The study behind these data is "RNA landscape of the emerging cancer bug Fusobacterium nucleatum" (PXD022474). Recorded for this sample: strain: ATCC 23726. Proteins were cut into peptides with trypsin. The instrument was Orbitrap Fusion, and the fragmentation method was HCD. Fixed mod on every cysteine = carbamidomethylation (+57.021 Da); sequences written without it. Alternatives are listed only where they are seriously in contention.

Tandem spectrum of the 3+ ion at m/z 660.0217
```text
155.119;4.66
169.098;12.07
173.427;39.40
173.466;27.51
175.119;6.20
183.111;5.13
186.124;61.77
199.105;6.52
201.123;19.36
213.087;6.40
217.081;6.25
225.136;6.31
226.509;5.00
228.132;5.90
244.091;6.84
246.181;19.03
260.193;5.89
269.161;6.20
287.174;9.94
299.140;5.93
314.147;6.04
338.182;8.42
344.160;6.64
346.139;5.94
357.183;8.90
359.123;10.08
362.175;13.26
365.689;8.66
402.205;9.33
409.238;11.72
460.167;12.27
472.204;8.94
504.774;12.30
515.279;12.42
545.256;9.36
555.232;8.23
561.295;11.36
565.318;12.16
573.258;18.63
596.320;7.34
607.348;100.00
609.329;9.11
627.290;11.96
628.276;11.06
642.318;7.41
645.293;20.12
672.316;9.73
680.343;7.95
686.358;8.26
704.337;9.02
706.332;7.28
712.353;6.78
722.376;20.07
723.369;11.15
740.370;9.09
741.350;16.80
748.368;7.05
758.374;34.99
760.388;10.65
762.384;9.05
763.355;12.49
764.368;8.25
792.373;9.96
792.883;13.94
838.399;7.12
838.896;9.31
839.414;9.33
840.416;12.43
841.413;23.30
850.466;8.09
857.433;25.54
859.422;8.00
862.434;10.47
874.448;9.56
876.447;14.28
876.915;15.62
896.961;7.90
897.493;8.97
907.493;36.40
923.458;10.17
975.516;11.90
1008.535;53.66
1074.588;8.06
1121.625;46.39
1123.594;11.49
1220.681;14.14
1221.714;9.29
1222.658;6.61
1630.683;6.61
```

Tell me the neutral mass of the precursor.
1977.043 Da, calculated as (m/z − 1.00728) × 3.

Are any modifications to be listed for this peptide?
No reportable modification.

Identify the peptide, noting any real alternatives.
GKTDENLVLTGKDPTYVK - confident

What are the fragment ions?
{"y5": 607.348, "b2": 186.124, "y9": 1008.535, "y10": 1121.625, "y8": 907.493, "b7": 758.374, "b8": 857.433, "b6": 645.293, "y6": 722.376, "y2": 246.181, "b7-NH3": 741.350, "y11": 1220.681, "b8-NH3": 840.416, "y9(2+)": 504.774, "internal TDEN": 460.167, "b2-NH3": 169.098, "y3": 409.238, "internal DEN": 359.123, "b3": 287.174, "b4": 402.205, "b8-H2O": 839.414, "b7-H2O": 740.370, "internal DENL": 472.204, "b13(2+)": 686.358, "y7": 850.466, "y16(2+)": 896.961, "internal EN": 244.091, "internal DP": 213.087, "internal TD": 217.081, "b3-H2O": 269.161}